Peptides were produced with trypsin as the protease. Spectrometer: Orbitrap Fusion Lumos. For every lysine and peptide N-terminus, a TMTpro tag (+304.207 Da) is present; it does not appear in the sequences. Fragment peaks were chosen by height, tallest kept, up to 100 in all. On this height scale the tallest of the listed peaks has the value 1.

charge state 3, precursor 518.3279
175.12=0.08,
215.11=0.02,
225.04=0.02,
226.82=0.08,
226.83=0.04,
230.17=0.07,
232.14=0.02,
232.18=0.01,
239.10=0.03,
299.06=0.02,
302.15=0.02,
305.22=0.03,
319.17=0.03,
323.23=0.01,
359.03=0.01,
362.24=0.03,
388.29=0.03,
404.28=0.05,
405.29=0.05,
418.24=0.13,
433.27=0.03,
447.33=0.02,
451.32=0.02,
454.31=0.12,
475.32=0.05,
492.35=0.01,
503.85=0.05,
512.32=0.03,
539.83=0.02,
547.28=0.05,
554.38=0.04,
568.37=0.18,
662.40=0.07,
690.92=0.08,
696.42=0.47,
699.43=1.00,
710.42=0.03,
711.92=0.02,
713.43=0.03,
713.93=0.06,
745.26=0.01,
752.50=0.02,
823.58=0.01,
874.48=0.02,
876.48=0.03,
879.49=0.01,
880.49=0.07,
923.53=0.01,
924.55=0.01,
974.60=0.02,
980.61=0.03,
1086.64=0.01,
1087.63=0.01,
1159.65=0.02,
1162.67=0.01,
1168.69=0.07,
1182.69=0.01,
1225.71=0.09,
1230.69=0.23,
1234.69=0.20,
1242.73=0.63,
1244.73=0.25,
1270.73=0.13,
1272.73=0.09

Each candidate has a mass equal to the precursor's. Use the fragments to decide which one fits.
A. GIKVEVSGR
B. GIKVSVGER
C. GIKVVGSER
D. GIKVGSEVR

Candidate A: GIKVEVSGR.

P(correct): 0.99
Peak labels: 175.12 (y1); 215.11 (y2-NH3); 232.14 (y2); 302.15 (y3-NH3); 305.22 (tag ion); 319.17 (y3); 362.24 (b1); 418.24 (y4); 447.33 (a2); 454.31 (b3²⁺); 475.32 (b2); 503.85 (b4²⁺); 512.32 (parent-H2O³⁺); 539.83 (y7²⁺); 547.28 (y5); 568.37 (b5²⁺)